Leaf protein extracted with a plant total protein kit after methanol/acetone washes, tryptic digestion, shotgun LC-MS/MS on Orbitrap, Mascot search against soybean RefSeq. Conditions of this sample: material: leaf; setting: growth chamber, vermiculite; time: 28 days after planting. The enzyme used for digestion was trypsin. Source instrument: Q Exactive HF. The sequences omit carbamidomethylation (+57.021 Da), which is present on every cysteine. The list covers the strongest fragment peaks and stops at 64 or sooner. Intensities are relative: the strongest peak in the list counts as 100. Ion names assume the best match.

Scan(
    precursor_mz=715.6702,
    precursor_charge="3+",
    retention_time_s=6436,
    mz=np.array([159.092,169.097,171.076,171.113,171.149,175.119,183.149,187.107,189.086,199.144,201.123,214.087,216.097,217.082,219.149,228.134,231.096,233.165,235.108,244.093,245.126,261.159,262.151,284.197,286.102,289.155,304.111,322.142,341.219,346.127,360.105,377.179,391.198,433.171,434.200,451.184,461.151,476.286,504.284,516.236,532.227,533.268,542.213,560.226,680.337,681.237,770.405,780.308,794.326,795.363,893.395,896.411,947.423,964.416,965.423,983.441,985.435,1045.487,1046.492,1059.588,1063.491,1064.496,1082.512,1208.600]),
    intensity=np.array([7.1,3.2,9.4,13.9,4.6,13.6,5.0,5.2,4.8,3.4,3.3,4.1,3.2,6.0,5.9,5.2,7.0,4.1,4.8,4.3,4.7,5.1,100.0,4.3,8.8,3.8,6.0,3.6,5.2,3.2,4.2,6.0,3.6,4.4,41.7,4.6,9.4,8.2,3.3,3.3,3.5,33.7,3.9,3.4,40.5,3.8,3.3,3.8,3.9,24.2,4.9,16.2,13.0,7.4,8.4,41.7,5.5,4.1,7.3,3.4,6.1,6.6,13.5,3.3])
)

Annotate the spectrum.
175.119 = y1 +R; 262.151 = y2 +S; 377.179 = y3 +D; 434.200 = y4 +G; 533.268 = y5 +V; 680.337 = y6 +F; 795.363 = y7 +D; 896.411 = y8 +T; 983.441 = y9 +S; 1082.512 = y10 +V; 171.113 = b2 +GI; 284.197 = b3 +L; 341.219 = b4 +G; 504.284 = b5 +Y; 1063.491 = b10; 245.126 = y2-NH3; 516.236 = y5-NH3; 1064.496 = y10-H2O; 1045.487 = b10-H2O; 476.286 = a5; 169.097 = internal VS-H2O; 171.076 = internal ST-H2O; 171.149 = internal VV-CO; 187.107 = internal VS; 189.086 = internal ST; 199.144 = internal VV; 217.082 = internal TD; 231.096 = internal TE; 322.142 = internal GYT; 346.127 = internal TED; 360.105 = internal EDD; 451.184 = internal GYTE; 461.151 = internal TEDD

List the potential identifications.
GILGYTEDDVVSTDFVGDSR
Estimated probability: 99%

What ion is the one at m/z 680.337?
The peak at m/z 680.337 belongs to y6, i.e. the last 6 residues (FVGDSR), charge 1+.

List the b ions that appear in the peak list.
b2, b3, b4, b5 and b10.

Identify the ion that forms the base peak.
At m/z 262.151 the ion is y2, which denotes the last 2 residues (SR), charge 1+.

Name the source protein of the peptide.
Glyceraldehyde-3-phosphate dehydrogenase (LOC100781161, I1JXG9), residues 274 to 293; it is shared, with other genes numbering 1.